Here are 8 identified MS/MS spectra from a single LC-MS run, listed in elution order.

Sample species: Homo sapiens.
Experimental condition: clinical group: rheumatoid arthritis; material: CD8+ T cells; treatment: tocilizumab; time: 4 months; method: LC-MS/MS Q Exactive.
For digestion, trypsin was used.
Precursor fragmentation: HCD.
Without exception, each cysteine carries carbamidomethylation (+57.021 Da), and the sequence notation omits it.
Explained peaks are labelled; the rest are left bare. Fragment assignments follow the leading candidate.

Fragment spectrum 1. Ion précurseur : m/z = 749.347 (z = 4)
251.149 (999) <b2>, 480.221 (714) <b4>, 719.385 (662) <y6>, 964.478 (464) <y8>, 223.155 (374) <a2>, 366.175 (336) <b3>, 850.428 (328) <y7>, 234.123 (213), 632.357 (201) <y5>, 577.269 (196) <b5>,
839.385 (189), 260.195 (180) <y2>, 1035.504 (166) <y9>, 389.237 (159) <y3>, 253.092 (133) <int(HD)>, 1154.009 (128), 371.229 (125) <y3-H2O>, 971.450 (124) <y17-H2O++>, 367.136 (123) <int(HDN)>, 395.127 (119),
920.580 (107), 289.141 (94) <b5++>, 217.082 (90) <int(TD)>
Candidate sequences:
1. LHDNPLTDENKEHEADTANMSDKELK - 90%
Backbone bonds with an ion: 11 of 25

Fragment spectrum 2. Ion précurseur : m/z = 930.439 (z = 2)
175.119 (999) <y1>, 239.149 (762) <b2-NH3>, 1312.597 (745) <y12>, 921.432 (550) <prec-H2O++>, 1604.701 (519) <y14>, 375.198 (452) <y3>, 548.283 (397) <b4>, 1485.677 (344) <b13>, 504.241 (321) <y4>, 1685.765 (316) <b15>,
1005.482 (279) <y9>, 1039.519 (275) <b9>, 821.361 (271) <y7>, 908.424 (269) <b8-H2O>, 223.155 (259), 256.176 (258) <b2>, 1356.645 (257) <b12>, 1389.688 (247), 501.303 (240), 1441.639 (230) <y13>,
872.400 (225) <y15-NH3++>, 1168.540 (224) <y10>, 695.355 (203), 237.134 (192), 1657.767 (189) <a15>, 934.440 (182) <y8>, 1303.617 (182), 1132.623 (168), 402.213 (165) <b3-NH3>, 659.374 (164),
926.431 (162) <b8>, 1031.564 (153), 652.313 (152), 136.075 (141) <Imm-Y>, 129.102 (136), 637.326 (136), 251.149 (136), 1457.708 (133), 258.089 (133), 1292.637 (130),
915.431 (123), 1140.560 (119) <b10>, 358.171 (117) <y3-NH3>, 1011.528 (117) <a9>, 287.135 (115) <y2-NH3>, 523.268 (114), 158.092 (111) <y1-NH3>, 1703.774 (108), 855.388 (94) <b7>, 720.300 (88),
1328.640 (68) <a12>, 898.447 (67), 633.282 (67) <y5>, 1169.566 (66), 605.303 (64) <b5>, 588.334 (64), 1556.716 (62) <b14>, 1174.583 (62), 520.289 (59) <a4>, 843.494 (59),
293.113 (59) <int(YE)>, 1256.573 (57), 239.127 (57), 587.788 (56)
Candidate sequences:
1. VRYEGSYALTSEEAER - 99%
Backbone bonds with an ion: 14 of 15

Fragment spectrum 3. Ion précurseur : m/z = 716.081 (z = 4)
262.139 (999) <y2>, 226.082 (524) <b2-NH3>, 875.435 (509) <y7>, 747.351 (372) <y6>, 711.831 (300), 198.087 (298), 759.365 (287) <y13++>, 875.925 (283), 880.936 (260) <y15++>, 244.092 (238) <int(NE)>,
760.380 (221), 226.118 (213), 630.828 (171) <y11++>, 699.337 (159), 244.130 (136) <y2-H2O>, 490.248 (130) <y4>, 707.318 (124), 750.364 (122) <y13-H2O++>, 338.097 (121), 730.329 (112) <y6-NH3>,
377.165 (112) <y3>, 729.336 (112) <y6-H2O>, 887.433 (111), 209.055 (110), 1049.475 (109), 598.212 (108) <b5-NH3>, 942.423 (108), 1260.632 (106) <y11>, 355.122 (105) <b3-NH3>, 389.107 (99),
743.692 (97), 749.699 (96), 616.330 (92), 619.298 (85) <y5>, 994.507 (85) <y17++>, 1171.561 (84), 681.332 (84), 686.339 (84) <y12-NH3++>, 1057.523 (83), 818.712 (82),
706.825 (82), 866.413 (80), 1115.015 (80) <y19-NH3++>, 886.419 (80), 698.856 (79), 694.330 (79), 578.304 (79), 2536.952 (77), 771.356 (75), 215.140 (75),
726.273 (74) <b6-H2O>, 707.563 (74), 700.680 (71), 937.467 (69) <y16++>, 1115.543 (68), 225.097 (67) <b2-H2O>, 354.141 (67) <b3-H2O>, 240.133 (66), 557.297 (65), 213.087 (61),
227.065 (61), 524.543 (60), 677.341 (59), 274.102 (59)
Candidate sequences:
1. QNENEEENLDKEQTGNLKQELDDK picked at isotope +1 - 90%
Backbone bonds with an ion: 11 of 23

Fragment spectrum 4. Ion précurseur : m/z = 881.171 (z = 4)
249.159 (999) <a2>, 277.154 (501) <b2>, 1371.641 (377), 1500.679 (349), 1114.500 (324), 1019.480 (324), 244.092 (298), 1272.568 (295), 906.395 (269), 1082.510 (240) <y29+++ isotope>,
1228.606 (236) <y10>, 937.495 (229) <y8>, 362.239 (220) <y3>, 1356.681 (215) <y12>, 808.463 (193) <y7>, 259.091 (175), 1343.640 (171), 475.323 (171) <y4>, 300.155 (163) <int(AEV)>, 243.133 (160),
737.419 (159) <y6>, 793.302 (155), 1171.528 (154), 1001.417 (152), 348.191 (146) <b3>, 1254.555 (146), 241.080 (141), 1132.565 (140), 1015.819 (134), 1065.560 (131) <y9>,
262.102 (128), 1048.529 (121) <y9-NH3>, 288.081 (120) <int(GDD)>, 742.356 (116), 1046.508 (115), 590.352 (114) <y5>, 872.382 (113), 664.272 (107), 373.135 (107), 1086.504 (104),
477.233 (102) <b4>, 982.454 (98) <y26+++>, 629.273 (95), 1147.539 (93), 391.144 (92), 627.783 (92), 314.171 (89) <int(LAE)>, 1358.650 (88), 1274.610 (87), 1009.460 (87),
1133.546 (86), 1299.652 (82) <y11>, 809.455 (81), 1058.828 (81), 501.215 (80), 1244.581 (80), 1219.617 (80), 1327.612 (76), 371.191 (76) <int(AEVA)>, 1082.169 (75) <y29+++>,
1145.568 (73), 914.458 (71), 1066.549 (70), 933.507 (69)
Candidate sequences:
1. YLAEVACGDDRKQTIDNSQGAYQEAFDISKK picked at isotope +1 - 85%
Backbone bonds with an ion: 14 of 30

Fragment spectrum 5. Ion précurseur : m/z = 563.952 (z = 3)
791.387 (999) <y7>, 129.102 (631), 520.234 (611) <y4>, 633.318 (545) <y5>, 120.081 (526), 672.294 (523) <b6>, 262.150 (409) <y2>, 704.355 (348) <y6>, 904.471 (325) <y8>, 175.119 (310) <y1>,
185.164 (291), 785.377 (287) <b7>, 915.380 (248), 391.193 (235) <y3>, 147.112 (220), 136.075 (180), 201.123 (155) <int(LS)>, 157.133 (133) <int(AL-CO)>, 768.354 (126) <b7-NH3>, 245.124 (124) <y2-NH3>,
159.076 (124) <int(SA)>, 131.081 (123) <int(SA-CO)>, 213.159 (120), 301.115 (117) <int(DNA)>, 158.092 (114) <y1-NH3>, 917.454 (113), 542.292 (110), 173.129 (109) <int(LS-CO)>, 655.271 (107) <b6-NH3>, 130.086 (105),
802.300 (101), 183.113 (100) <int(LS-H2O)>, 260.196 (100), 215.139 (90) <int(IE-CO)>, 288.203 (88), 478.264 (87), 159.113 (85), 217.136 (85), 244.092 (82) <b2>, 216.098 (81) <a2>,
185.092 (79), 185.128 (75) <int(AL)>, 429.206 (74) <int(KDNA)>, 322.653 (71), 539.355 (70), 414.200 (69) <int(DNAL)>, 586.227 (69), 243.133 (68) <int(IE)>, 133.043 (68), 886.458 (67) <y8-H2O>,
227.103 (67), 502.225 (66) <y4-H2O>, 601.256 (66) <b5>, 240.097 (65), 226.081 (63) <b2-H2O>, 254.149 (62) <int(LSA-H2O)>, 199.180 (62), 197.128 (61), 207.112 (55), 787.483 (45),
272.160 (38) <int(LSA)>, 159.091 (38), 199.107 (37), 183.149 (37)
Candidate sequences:
1. NEKDNALLSAIEESR picked at isotope +1 - 90%
Backbone bonds with an ion: 11 of 14

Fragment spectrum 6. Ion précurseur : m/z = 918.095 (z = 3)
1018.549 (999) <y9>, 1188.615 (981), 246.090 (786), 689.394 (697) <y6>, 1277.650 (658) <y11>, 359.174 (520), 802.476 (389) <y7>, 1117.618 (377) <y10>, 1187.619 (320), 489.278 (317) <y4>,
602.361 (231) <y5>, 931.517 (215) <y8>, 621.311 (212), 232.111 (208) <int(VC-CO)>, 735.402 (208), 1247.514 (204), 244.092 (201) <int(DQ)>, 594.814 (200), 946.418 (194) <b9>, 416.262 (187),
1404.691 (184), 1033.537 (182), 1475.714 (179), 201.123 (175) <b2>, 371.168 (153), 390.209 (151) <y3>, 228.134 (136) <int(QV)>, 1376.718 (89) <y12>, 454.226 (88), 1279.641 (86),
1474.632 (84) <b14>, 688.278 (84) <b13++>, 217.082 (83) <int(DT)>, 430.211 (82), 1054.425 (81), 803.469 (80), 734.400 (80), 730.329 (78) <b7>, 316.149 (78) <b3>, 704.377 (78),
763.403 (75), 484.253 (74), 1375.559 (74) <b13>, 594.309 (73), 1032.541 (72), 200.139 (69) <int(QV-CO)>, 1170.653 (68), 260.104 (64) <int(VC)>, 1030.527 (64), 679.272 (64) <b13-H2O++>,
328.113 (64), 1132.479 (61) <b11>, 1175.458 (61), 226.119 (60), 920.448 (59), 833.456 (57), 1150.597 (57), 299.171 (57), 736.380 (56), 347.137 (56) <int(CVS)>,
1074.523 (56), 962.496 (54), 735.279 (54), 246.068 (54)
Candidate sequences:
1. SLDNKGDTDGEDQVCVSEISIVTNR picked at isotope +1 - 90%
Backbone bonds with an ion: 15 of 24
Apparently also in the isolation window: MNLASEPQEVLHIGSAH, 2+, precursor 916.95. Ions: 246.090: b2, 359.174: b3, 371.168: y4, 430.211: b4, 484.253: y5, 621.311: y6, 833.456: y8, 1187.619: y11

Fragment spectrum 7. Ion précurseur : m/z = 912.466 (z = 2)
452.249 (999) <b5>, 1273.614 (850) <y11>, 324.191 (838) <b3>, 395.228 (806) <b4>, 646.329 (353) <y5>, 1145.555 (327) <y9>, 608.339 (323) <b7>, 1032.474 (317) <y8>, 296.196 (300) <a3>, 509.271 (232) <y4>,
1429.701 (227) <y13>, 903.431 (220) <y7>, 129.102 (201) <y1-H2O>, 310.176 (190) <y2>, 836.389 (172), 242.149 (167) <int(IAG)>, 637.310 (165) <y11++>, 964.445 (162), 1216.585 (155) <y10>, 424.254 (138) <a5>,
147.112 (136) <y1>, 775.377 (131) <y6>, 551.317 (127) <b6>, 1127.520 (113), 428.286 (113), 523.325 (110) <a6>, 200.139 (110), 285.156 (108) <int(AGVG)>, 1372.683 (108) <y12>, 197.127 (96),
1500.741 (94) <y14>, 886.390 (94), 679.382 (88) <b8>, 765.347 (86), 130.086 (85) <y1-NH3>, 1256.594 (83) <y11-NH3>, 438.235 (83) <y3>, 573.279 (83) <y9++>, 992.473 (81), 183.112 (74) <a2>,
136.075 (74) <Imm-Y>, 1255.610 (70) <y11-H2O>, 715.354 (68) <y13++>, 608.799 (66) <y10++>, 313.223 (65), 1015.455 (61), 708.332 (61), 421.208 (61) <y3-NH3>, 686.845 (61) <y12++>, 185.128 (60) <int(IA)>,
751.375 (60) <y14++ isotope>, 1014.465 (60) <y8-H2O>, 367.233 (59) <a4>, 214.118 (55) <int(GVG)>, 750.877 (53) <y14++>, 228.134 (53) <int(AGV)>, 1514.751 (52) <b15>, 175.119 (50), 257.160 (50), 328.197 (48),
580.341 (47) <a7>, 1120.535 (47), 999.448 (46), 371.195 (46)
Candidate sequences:
1. [Gln->pyro-Glu]-QVIAGVGALEQEHAQYK - 99%
Backbone bonds with an ion: 14 of 16

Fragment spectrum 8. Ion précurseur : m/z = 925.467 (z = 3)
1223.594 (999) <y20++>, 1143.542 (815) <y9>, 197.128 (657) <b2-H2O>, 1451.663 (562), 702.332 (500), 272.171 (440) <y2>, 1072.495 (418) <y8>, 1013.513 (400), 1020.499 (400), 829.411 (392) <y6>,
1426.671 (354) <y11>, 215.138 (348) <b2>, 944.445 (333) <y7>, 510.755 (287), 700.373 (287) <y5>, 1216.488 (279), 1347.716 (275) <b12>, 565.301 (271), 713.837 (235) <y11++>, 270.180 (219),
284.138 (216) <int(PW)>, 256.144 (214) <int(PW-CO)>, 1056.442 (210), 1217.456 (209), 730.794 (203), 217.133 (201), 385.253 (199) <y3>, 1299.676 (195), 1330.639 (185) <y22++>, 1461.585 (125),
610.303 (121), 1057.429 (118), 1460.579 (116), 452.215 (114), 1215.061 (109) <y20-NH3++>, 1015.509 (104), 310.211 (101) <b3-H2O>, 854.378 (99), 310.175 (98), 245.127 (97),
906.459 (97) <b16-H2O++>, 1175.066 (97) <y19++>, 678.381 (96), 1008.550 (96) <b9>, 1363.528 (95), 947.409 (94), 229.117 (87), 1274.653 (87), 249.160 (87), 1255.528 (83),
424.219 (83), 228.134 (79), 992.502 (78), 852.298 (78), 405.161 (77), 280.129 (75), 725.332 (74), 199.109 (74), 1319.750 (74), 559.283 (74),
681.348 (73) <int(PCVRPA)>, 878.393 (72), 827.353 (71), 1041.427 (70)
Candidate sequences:
1. LTLPCVRPAPQNPWAQDEWEIPR picked at isotope +1 - 90%
Backbone bonds with an ion: 13 of 22